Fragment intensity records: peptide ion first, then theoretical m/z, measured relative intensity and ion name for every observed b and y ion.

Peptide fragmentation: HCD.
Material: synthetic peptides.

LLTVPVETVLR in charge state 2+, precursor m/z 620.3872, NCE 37
175.12	105	y1
227.18	369	b2
288.20	20	y2
328.22	220	b3
358.72	1	y6++
387.27	18	y3
407.25	127	y7++
456.78	5	y8++
488.32	117	y4
617.36	116	y5
716.43	67	y6
813.48	999	y7
912.55	74	y8
1013.60	198	y9
1126.68	14	y10

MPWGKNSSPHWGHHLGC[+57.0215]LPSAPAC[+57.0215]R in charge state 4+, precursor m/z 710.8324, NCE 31
175.12	78	y1
229.10	43	b2
252.12	99	y4++
379.68	344	y7++
406.19	38	y3
415.18	35	b3
503.24	359	y4
547.25	61	b14+++
561.76	40	b10++
574.28	135	y5
584.94	43	b15+++
603.95	63	b16+++
619.29	33	y16+++
651.64	85	y17+++
657.29	216	b17+++
661.31	259	y6
669.82	41	y12++
680.65	28	y18+++
694.99	86	b18+++
738.35	36	y13++
751.84	87	b13++
756.35	51	b20+++
758.36	999	y7
766.86	44	y14++
790.38	41	y21+++
809.38	79	y22+++
820.37	106	b14++
859.90	44	y15++
903.76	83	y24+++
928.43	52	y16++
976.96	100	y17++
985.44	62	b17++
985.46	62	b9
1031.48	39	y9
1041.98	65	b18++
1088.50	103	y10

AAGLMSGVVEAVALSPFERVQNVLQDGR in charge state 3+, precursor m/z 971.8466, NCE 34
143.08	168	b2
175.12	94	y1
200.10	621	b3
232.14	999	y2
238.12	54	y4++
313.19	352	b4
347.17	94	y3
401.21	13	y7++
444.23	72	b5
475.23	45	y4
531.26	20	b6
588.31	81	y5
592.83	91	y10++
657.35	11	y11++
687.35	94	b8
779.41	152	y13++
786.42	29	b9
801.42	35	y7
822.93	238	y14++
879.47	176	y15++
914.99	384	y16++
929.48	29	y8
943.50	12	b19++
964.52	281	y17++
1000.04	475	y18++
1028.55	45	y9
1057.06	15	b21++
1064.56	578	y19++
1114.08	768	b22++
1114.10	768	y20++
1163.61	160	b23++
1163.63	160	y21++
1184.65	26	y10
1192.14	474	y22++
1235.66	848	y23++
1301.18	512	y24++
1357.72	17	y25++
1386.23	45	y26++